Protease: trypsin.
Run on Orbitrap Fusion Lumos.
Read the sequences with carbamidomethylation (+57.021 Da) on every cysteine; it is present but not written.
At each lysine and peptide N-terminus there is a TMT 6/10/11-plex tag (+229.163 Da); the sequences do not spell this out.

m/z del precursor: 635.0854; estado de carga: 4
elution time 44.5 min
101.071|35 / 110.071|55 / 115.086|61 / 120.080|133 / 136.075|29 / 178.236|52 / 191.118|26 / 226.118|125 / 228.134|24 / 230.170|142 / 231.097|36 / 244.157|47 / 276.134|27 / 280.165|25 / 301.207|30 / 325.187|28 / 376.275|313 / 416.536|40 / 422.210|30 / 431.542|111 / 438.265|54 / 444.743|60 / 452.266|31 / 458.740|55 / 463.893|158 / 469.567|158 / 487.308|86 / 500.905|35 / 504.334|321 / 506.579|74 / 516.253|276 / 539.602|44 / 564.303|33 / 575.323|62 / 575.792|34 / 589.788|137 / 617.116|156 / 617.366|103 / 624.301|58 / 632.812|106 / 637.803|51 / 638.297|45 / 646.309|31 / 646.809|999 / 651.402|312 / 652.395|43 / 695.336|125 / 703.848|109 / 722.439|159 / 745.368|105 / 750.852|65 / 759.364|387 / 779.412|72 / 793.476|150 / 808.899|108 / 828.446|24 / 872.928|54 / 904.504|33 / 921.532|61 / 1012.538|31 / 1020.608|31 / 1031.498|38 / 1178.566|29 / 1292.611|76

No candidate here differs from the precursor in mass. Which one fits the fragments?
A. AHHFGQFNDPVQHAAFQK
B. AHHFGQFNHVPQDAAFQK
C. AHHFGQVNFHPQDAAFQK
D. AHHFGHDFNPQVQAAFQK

Answer: D
The b and y ion matches total 10 for A, 10 for B, 10 for C and 26 for D.

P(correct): 99%
Fragment assignments: 376.275 is y1, 504.334 is y2, 651.402 is y3, 722.439 is y4, 793.476 is y5, 921.532 is y6, 1020.608 is y7, 301.207 is b1, 438.265 is b2, 575.323 is b3, 779.412 is b5, 458.740 is b6++, 1031.498 is b7, 516.253 is b7++, 1178.566 is b8, 589.788 is b8++, 1292.611 is b9, 646.809 is b9++, 431.542 is b9+++, 695.336 is b10++, 463.893 is b10+++, 759.364 is b11++, 506.579 is b11+++, 808.899 is b12++, 539.602 is b12+++, 872.928 is b13++, 487.308 is y2-NH3, 244.157 is y2-NH3++, 904.504 is y6-NH3, 637.803 is b9-H2O++, 638.297 is b9-NH3++, 750.852 is b11-NH3++, 226.118 is internal-PQ, 228.134 is internal-QV, 276.134 is internal-FQ, 325.187 is internal-PQV, 101.071 is immonium Q, 110.071 is immonium H, 120.080 is immonium F, 230.170 is cleaved tag